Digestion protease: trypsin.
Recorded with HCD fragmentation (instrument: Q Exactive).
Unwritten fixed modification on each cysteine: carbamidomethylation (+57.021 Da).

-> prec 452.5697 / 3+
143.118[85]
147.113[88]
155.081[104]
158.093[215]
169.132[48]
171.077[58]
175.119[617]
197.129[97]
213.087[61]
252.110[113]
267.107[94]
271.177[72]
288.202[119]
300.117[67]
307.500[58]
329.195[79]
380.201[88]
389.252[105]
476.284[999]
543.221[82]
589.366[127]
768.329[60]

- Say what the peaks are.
  175.119 (y1); 288.202 (y2); 389.252 (y3); 476.284 (y4); 589.366 (y5); 380.201 (b3); 158.093 (y1-NH3); 271.177 (y2-NH3); 252.110 (int(NH)); 267.107 (int(HE))

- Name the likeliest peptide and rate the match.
    KNHEEEISTLR (99%)

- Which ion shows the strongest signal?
  Peak m/z 476.284 -> y4: the last 4 residues (STLR), charge 1+.